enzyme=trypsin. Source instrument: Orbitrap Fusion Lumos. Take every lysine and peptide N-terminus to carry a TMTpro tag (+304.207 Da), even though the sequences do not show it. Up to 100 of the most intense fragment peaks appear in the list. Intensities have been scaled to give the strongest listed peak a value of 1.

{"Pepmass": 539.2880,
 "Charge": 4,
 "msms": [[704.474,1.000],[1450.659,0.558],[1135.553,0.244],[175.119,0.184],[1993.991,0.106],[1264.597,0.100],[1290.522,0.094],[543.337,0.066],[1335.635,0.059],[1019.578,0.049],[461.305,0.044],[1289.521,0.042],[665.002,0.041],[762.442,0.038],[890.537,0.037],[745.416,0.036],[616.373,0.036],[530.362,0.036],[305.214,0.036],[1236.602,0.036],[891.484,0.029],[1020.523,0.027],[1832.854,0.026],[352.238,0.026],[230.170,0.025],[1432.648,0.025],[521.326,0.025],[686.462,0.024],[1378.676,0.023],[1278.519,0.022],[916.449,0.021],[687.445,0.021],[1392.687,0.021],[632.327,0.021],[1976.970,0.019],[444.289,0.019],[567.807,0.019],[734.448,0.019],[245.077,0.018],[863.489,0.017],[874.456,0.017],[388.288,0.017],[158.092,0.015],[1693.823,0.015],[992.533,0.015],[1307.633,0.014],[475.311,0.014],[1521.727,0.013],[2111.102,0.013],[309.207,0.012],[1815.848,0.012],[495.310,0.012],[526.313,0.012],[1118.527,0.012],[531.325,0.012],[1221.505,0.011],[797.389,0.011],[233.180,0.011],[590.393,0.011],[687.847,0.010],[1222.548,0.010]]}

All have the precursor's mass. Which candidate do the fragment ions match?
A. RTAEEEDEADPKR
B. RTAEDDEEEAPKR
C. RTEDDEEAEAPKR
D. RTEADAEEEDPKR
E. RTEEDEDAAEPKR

Pick A, RTAEEEDEADPKR.

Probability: 99%
Matched peaks: 704.474 is y3, 1450.659 is b10, 1135.553 is b7, 175.119 is y1, 1264.597 is b8, 1335.635 is b9, 1019.578 is y6, 762.442 is b4, 890.537 is y5, 745.416 is b4-NH3, 616.373 is b3-NH3, 530.362 is PK internal, 305.214 is cleaved tag, 1236.602 is a8, 891.484 is b5, 1020.523 is b6, 1432.648 is b10-H2O, 686.462 is y3-H2O, 687.445 is y3-NH3, 1392.687 is y9, 632.327 is y8++, 567.807 is y7++, 734.448 is a4, 245.077 is ED internal, 863.489 is a5, 874.456 is b5-NH3, 158.092 is y1-NH3, 1693.823 is y12, 992.533 is a6, 1307.633 is a9, 1521.727 is y10, 1118.527 is b7-NH3, 590.393 is y2-NH3, 687.847 is y9-H2O++